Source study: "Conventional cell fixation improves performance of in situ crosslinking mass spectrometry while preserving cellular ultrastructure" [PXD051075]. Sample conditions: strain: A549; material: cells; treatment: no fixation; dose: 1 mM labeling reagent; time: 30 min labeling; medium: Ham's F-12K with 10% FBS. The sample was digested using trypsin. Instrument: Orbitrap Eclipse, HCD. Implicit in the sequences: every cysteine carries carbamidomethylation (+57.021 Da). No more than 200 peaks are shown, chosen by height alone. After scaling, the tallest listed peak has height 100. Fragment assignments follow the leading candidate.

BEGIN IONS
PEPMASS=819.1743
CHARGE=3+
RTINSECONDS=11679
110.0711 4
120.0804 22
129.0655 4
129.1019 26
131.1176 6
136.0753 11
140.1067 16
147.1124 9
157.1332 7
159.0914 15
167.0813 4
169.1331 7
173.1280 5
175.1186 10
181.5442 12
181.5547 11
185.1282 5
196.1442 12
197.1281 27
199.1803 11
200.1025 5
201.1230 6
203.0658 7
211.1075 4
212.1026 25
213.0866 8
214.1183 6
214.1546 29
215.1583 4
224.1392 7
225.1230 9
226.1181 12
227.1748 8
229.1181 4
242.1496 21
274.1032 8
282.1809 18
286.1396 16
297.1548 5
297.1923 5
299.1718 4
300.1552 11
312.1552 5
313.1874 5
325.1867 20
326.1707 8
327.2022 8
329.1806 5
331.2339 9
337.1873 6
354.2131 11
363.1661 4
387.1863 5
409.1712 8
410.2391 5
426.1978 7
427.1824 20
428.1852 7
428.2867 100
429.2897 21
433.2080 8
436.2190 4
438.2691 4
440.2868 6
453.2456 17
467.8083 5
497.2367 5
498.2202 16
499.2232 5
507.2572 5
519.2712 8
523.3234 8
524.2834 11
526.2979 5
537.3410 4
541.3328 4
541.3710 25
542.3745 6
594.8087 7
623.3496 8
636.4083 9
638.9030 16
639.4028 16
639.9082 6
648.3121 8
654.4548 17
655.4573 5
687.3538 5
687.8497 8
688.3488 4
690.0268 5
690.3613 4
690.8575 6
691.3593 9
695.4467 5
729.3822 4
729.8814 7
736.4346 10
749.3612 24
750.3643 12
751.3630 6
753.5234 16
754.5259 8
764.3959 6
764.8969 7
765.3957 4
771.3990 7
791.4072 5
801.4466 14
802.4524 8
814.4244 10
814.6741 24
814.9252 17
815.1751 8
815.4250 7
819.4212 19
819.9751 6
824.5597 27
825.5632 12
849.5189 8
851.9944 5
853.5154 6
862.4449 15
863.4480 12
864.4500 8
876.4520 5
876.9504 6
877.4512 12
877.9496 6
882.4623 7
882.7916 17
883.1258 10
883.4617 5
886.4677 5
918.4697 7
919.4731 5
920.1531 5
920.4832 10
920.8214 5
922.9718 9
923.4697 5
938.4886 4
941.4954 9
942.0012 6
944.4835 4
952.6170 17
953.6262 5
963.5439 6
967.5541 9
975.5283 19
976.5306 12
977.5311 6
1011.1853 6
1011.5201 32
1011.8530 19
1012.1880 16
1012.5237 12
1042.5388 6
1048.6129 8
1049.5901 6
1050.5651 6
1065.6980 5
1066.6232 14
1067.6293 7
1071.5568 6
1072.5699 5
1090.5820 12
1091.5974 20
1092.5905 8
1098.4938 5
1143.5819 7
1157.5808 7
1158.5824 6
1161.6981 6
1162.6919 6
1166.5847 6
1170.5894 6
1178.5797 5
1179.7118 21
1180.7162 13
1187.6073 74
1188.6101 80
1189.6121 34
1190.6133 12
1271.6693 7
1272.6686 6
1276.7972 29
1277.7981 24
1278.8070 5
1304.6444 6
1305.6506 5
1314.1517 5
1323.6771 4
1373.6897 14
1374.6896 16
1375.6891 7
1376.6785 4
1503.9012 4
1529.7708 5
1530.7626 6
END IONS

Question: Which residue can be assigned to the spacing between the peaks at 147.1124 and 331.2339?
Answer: The gap is 184.1215, which matches lysine (K) with propionylation, residue mass 184.1212.

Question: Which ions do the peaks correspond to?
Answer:
* 147.1124 = y1 +K
* 331.2339 = y2 +K[+56.0262]
* 428.2867 = y3 +P
* 541.3710 = y4 +L
* 654.4548 = y5 +L
* 753.5234 = y6 +V
* 824.5597 = y7 +A
* 952.6170 = y8 +Q
* 1065.6980 = y9 +I
* 1276.7972 = y11 +PN
* 638.9030 = y11^2
* 695.4467 = y12^2 +L
* 227.1748 = b2 +LL
* 440.2868 = b5 +GGV
* 541.3328 = b6 +T
* 853.5154 = b9 +IAQ
* 967.5541 = b11 +GG
* 1066.6232 = b12 +V
* 1179.7118 = b13 +L
* 1503.9012 = b16 +PNI
* 129.1019 = y1-H2O
* 523.3234 = b6-H2O
* 636.4083 = b7-H2O
* 1048.6129 = b12-H2O
* 1049.5901 = b12-NH3
* 1161.6981 = b13-H2O
* 199.1803 = a2
* 214.1183 = int(GGV)
* 299.1718 = int(QAV)
* 313.1874 = int(IAQ)
* 325.1867 = int(LPN)
* 327.2022 = int(LGGV)
* 438.2691 = int(LPNI)
* 453.2456 = int(PNIQ)
* 524.2834 = int(PNIQA)
* 623.3496 = int(PNIQAV)
* 429.2897 = y3 iso1
* 542.3745 = y4 iso1
* 639.4028 = y11^2 iso1
* 639.9082 = y11^2 iso2
* 655.4573 = y5 iso1
* 754.5259 = y6 iso1
* 825.5632 = y7 iso1
* 953.6262 = y8 iso1
* 1067.6293 = b12 iso1
* 1162.6919 = b13-H2O iso1
* 1180.7162 = b13 iso1
* 1277.7981 = y11 iso1
* 1278.8070 = y11 iso2

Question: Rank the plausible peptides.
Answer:
1) LLGGVTIAQGGVLPNIQAVLLPK[+56.0262]K 90%

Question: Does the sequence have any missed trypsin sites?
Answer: No, none.

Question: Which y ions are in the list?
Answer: y1, y2, y3, y4, y5, y6, y7, y8, y9, y11 and y12.

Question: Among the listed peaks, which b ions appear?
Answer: b2, b5, b6, b9, b11, b12, b13 and b16.